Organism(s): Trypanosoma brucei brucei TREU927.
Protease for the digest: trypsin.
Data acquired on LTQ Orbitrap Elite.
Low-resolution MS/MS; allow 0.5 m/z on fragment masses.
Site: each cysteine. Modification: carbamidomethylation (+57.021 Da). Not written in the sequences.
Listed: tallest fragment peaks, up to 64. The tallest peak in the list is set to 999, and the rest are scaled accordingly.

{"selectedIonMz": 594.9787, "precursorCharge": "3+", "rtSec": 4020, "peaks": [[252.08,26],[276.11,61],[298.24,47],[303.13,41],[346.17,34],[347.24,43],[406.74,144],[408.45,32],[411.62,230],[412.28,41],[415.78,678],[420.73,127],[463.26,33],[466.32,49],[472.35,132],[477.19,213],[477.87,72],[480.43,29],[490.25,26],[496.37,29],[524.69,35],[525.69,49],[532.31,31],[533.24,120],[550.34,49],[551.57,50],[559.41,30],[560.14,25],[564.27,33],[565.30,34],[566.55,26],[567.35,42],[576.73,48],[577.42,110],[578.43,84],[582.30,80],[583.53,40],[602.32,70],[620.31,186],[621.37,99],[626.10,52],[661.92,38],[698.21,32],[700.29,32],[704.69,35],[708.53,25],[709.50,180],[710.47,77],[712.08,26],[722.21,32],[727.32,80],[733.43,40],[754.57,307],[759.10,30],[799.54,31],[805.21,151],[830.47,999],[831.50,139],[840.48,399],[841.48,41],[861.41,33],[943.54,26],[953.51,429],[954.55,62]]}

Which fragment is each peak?
276.11 [y2 +TR]; 347.24 [y3 +A]; 533.24 [y4 +W]; 620.31 [y5 +S]; 733.43 [y6 +L]; 830.47 [y7 +P]; 415.78 [y7(2+)]; 943.54 [y8 +L]; 472.35 [y8(2+)]; 709.50 [y12(2+)]; 727.32 [b6]; 840.48 [b7 +L]; 420.73 [b7(2+)]; 953.51 [b8 +L]; 477.19 [b8(2+)]; 582.30 [b10(2+) +PL]; 754.57 [b13(2+) +SWA]; 805.21 [b14(2+) +T]; 602.32 [y5-18]; 406.74 [y7-18(2+)]; 411.62 [b7-18(2+)]; 621.37 [y5 M+1]; 831.50 [y7 M+1]; 841.48 [b7 M+1]; 954.55 [b8 M+1]

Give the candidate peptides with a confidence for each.
HIDMETLLPLSWATR (prob. 0.99)